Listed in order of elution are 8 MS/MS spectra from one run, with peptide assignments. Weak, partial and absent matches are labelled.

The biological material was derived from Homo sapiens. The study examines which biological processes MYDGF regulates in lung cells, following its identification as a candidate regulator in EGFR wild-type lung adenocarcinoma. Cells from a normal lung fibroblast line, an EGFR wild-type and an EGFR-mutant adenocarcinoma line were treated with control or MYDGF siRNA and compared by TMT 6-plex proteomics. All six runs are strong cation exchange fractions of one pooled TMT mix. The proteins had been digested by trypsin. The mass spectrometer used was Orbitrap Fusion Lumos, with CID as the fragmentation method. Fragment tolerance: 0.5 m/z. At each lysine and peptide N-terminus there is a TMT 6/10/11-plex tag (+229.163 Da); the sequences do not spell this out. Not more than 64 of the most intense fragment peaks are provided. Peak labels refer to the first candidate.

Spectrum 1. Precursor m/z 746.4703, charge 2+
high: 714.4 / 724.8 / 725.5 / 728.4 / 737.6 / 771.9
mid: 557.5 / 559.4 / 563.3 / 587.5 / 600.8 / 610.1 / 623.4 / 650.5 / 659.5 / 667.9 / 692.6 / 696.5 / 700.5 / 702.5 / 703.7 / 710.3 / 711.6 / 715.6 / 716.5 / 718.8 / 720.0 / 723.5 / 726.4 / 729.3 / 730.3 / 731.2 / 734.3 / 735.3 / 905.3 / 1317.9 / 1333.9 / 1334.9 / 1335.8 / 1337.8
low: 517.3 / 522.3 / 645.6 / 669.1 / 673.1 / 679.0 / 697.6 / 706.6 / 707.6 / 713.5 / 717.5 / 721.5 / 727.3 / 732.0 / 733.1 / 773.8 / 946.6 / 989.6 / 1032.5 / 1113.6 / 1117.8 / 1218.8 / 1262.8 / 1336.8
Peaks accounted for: a1 (559.4); b1 (587.5); precursor-H2O 2+ (737.6); y8 (905.3); b5 (989.6); b6 (1117.8); b7 (1218.8); b8 (1317.9)
Likeliest peptide: KTSTLQTVR
Assignment confidence: 0.90
Cleavages seen: 5 of 8
Residues the ladder does not order: T2-L5

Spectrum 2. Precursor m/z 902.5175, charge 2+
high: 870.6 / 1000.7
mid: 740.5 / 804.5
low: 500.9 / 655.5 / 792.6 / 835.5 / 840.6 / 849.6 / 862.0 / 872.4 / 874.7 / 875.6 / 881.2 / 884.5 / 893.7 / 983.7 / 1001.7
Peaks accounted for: b5 (804.5); y7 (1000.7); y7 iso1 (1001.7)
Likeliest peptide: M(+15.99)LQADPNKVSAR
Assignment confidence: 0.60

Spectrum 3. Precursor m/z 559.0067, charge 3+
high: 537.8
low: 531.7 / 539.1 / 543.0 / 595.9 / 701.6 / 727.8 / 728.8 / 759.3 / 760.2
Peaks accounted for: no ion series assigned
Likeliest peptide: M(+15.99)IKETLPNVR
Assignment confidence: 0.90
Cleavages seen: 0 of 9
Residues the ladder does not order: M1-R10

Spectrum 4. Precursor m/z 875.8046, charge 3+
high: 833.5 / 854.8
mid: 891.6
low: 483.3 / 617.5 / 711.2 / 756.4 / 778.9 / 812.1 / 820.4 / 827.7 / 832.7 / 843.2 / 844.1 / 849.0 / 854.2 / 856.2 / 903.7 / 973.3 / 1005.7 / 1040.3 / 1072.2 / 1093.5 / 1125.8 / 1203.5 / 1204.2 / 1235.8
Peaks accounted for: y4 (617.5); y12 2+ (903.7)
Likeliest peptide: M(+15.99)AEQDNKEAQEM(+15.99)IGALK
Assignment confidence: 0.90
Cleavages seen: 2 of 16
Residues the ladder does not order: M1-D5, N6-I13, G14-K17

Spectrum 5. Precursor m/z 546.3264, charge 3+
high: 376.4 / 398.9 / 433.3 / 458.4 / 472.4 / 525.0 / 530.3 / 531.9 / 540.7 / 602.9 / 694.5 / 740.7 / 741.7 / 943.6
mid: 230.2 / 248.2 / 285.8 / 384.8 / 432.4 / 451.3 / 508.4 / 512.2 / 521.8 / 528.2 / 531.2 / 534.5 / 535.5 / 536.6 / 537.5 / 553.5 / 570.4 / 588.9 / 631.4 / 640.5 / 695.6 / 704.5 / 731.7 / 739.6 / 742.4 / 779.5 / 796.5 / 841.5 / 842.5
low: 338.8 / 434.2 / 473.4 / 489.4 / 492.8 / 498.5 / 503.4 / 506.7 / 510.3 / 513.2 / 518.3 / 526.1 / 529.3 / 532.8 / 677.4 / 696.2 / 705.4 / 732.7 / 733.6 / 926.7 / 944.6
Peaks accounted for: b3 2+ (285.8); y1 (376.4); b5 2+ (398.9); y2 (433.3); y2 iso1 (434.2); b6 2+ (472.4); y3-NH3 (530.3); y3-NH3 iso1 (531.2); y7 2+ (534.5); precursor-H2O 3+ (540.7); b3 (570.4); b8 2+ (602.9); b9 2+ (631.4); y4-NH3 (677.4); y4 (694.5); y4 iso1 (695.6); b5 (796.5); y5 (841.5); y5 iso1 (842.5); b6 (943.6); b6 iso1 (944.6)
Likeliest peptide: RALPEFFNGK
Assignment confidence: 0.99
Cleavages seen: 5 of 9
Residues the ladder does not order: R1-L3, P4-E5, F7-N8

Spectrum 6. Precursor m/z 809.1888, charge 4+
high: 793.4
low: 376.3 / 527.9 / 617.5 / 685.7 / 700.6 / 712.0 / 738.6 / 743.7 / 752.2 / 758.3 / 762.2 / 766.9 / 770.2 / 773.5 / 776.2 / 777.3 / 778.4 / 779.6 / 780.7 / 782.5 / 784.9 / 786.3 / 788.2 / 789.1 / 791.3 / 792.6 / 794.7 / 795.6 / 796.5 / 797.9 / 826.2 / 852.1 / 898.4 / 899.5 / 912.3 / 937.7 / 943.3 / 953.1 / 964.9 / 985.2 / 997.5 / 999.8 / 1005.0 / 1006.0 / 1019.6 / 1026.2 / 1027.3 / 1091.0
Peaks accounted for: y17 3+ (779.6); b12 2+ (792.6); y11 2+ (826.2); b6 (898.4); b6 iso1 (899.5)
Likeliest peptide: IQAQIDRFPIGDREGEWQTM(+15.99)IQK
Assignment confidence: 0.90
Cleavages seen: 2 of 22
Residues the ladder does not order: I1-D6, R7-D12, R13-K23

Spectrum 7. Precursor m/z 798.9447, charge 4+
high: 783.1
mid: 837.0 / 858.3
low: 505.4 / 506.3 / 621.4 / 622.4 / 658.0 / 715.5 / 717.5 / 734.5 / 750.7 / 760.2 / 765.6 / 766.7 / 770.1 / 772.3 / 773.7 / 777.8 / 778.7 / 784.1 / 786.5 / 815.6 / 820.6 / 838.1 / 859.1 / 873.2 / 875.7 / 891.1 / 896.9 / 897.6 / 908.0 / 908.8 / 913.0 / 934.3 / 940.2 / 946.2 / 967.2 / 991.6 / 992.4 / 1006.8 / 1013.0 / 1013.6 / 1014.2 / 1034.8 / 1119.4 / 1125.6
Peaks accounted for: y2 (505.4); b3 (621.4); b3 iso1 (622.4); y10 2+ (658.0); y13 2+ (815.6); y19 3+ (858.3)
Likeliest peptide: YLDIPKM(+15.99)LDAEDIVGTARPDEK
Assignment confidence: 0.99
Cleavages seen: 4 of 21
Residues the ladder does not order: Y1-D3, I4-D9, A10-D12, I13-D20, E21-K22

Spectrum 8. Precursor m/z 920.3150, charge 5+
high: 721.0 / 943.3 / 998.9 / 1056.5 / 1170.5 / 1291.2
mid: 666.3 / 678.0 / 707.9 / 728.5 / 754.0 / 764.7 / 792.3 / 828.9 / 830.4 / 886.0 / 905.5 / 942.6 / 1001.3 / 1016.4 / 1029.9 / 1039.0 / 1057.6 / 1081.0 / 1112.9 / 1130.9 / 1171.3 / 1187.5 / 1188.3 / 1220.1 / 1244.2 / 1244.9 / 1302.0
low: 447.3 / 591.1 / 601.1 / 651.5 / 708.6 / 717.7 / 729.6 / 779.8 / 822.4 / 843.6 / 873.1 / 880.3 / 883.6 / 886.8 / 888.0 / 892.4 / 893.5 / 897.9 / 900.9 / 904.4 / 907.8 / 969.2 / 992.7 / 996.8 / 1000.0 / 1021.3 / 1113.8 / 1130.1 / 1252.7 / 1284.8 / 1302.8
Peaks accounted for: y2 (447.3); y7 2+ (601.1); b7 2+ (651.5); b8 2+ (707.9); y5 (728.5); y5 iso1 (729.6); b9 2+ (764.7); b10 2+ (828.9); y6 (843.6); b11 2+ (886.0); b12 2+ (942.6); y14 2+ (998.9); b13 2+ (1016.4); b14 2+ (1081.0); y16 2+ (1112.9); y17 2+ (1170.5); b16 2+ (1187.5); y18 2+ (1220.1); b17 2+ (1244.2); b27 3+ (1291.2); b18 2+ or b7 (1302.0)
Likeliest peptide: DKEIDLELLQDLM(+15.99)EVDIDPLDIDLEKDPLAAK
Assignment confidence: 0.99
Cleavages seen: 16 of 31
Residues the ladder does not order: D1-E7, P19-E25, P28-A30, A31-K32